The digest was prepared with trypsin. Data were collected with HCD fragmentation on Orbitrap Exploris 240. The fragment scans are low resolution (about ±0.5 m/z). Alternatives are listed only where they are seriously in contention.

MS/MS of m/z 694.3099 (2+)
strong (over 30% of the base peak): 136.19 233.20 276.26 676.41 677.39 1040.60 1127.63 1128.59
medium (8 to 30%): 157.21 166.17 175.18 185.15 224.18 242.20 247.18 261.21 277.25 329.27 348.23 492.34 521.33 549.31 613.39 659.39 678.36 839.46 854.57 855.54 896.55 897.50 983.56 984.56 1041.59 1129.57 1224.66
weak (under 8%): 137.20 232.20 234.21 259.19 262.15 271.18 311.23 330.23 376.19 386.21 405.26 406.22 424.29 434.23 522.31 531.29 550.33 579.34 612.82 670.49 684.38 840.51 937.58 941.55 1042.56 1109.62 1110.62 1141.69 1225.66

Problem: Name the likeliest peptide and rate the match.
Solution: YPSGSGYPSSETR
Estimated probability: 99%
Lower-ranked matches: n/a

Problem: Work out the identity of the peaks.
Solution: 157.21 is y1-H2O, 175.18 is y1, 233.20 is a2, 259.19 is y2-NH3, 261.21 is b2, 276.26 is y2, 348.23 is b3, 492.34 is y4 or b5, 531.29 is b6-H2O, 549.31 is b6, 550.33 is b6 isotope, 579.34 is y5, 612.82 is y12^2+, 659.39 is y6-NH3, 676.41 is y6, 677.39 is y6 isotope, 684.38 is a7, 839.46 is y7, 840.51 is y7 isotope, 896.55 is y8, 897.50 is y8 isotope, 983.56 is y9, 984.56 is y9 isotope, 1040.60 is y10, 1041.59 is y10 isotope, 1109.62 is y11-H2O, 1127.63 is y11, 1128.59 is y11 isotope, 1224.66 is y12, 1225.66 is y12 isotope